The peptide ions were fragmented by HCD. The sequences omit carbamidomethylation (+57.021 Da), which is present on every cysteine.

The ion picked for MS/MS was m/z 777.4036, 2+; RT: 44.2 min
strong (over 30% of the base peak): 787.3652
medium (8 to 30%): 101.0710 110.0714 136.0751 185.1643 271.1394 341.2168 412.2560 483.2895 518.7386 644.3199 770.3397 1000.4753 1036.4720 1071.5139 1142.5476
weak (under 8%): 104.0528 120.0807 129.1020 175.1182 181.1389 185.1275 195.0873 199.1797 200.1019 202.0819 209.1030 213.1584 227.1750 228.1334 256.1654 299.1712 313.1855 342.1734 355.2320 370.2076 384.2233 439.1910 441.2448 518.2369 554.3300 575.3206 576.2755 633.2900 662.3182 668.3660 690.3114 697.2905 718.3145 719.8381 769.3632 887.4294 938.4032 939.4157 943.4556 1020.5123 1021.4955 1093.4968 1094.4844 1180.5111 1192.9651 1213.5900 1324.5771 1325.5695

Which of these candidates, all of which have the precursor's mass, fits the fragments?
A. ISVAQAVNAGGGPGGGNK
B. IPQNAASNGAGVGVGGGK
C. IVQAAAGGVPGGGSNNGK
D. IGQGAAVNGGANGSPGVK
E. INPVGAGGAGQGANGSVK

C, which is IVQAAAGGVPGGGSNNGK. Matching b and y ions: 0 for A, 0 for B, 15 for C, 1 for D and 2 for E.

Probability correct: 99%
Peak assignments: {"576.2755": "y6", "633.2900": "y7", "690.3114": "y8", "787.3652": "y9", "943.4556": "y11", "1000.4753": "y12", "1071.5139": "y13", "1142.5476": "y14", "1213.5900": "y15", "213.1584": "b2", "341.2168": "b3", "412.2560": "b4", "483.2895": "b5", "554.3300": "b6", "668.3660": "b8", "129.1020": "y1-H2O", "769.3632": "y9-H2O", "770.3397": "y9-NH3", "662.3182": "y16-H2O++", "185.1643": "a2", "200.1019": "internal-QA", "202.0819": "internal-SN", "228.1334": "internal-VQ", "271.1394": "internal-QAA", "299.1712": "internal-VQA", "342.1734": "internal-QAAA", "370.2076": "internal-VQAA", "101.0710": "imm(Q)"}